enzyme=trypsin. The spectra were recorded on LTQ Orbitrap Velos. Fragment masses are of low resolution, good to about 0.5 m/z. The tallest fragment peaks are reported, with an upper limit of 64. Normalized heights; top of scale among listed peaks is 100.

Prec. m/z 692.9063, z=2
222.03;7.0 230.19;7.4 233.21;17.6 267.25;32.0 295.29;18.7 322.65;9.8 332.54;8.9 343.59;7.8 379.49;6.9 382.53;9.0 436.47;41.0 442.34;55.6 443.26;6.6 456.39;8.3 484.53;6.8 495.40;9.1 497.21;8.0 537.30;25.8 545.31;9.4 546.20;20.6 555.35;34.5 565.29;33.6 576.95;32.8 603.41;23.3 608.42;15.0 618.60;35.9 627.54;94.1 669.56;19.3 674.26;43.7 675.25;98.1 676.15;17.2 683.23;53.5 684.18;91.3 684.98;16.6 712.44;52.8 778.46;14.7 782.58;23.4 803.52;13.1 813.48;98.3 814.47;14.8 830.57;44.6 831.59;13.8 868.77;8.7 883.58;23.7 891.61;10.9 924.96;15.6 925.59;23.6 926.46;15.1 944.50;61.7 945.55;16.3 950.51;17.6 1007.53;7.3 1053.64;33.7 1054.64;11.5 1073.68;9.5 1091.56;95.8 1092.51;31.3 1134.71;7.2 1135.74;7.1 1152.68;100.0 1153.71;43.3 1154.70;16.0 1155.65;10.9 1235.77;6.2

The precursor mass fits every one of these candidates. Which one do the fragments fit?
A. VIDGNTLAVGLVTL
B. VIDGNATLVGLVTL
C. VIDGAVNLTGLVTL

Option C.

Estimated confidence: confident, 99%
Ion assignments: y(2) +TL 233.21 | y(6) 603.41 | y(8) +NL 830.57 | b(5) 456.39 | b(6) +V 555.35 | b(8) +NL 782.58 | b(9) +T 883.58 | b(11) +GL 1053.64 | b(12) +V 1152.68 | b(6)-18 537.30 | b(12)-18 1134.71 | b(13)-18 1235.77 | precursor-18^2+ 684.18 | y(8) 13C 831.59 | b(11) 13C 1054.64 | b(12) 13C 1153.71